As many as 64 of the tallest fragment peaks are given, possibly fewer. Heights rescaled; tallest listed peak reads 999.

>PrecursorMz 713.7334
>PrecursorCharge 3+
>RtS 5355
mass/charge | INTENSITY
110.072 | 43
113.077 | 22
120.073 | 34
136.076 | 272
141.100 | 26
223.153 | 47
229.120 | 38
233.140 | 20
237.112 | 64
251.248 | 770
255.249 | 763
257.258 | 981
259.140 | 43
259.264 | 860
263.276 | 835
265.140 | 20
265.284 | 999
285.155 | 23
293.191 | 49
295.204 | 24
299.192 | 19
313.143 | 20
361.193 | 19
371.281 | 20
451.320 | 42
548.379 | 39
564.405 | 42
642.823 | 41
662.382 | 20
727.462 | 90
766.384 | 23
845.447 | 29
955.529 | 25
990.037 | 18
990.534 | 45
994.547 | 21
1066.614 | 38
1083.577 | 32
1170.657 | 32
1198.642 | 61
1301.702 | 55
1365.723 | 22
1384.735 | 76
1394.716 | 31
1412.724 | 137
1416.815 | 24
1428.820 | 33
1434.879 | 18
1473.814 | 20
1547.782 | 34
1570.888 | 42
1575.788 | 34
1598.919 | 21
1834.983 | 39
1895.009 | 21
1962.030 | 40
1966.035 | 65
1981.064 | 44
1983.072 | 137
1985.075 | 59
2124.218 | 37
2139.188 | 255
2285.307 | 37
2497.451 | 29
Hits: {"(+304.21)-RLYQSMNSQYLK(+304.21)": "90%"}
Modifications: a TMTpro tag on the N-terminus and a TMTpro tag on K12; Theoretical neutral mass: 2138.1803 Da; Bond coverage: 4 of 11; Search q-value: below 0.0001; Order not fixed by the main ion series: R1-M6, N7-Q9
Explained peaks: 136.076 immonium Y; 451.320 y1+; 564.405 y2+; 727.462 y3+; 1083.577 b6+; 1384.735 y9-H2O+; 1394.716 b9-H2O+; 1412.724 b9+; 1547.782 y10-H2O+; 1575.788 b10+; 2139.188 prec+

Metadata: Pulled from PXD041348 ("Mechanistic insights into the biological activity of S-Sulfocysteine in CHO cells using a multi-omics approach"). The sample under study is from Cricetulus griseus. Experimental condition: run type: fraction series; strain: CHO-K1 GS; material: cells; extract: tryptic peptides, high pH reversed-phase fraction; fraction: fraction 4. Enzymatic digestion was performed using trypsin. Instrument: timsTOF Pro.